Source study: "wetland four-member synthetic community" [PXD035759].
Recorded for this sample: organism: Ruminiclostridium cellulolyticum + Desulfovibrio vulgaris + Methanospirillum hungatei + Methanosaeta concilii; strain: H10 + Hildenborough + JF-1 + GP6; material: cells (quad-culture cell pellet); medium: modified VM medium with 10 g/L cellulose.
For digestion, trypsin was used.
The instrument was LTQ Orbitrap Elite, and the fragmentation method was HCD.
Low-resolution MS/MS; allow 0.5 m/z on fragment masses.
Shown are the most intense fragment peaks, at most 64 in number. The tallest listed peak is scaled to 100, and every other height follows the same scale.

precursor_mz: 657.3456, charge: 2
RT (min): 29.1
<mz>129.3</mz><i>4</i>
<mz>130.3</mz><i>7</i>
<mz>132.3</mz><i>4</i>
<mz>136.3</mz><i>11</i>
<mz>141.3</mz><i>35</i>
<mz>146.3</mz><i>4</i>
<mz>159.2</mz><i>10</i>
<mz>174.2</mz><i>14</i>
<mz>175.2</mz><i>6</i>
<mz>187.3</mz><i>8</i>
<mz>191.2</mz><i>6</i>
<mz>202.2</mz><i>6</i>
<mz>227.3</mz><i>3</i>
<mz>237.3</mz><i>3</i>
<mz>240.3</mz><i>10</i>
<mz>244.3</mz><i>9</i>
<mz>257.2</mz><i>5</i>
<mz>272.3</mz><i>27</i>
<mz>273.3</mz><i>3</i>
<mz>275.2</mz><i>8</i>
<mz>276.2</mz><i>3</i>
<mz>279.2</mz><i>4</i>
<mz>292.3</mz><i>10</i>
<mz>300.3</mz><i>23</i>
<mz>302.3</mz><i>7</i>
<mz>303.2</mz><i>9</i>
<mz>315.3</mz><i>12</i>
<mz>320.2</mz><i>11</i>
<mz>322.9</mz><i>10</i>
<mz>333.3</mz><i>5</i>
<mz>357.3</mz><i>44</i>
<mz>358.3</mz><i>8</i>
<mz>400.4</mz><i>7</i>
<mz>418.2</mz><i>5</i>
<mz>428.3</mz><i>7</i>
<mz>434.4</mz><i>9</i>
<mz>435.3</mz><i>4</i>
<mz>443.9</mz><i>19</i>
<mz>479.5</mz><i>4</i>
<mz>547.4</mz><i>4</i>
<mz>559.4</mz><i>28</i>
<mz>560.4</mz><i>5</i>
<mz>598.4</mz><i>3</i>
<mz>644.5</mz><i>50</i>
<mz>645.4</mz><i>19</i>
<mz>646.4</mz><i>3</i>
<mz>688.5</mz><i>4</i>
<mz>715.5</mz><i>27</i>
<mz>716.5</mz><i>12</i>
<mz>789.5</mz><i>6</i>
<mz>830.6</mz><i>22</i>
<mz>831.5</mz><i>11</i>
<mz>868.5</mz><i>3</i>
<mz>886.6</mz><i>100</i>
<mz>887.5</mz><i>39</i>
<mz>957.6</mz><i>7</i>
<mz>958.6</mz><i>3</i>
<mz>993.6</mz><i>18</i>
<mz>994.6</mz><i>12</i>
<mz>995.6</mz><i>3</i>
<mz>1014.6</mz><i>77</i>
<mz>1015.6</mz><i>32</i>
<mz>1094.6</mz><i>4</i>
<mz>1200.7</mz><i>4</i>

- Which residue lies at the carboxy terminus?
  Residue: arginine (R).

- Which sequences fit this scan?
    IWGAPTEPSVTR | high, 99%

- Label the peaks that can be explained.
  y1 at 175.2 | y2 at 276.2 | y5 at 559.4 | y6 at 688.5 | y7 at 789.5 | y8 at 886.6 | y8++ at 443.9 | y9 at 957.6 | y9++ at 479.5 | y10 at 1014.6 | y11 at 1200.7 | b2 at 300.3 | b3 at 357.3 | b4 at 428.3 | y8-H2O at 868.5 | a2 at 272.3 | a4 at 400.4 | immonium W at 159.2 | y5 13C at 560.4 | y8 13C at 887.5 | y9 13C at 958.6 | y10 13C at 1015.6

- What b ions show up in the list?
  b2, b3 and b4.

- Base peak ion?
  Ion y8 is the peak at m/z 886.6: the last 8 residues (PTEPSVTR), charge 1+.

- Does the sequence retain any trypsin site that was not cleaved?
  No.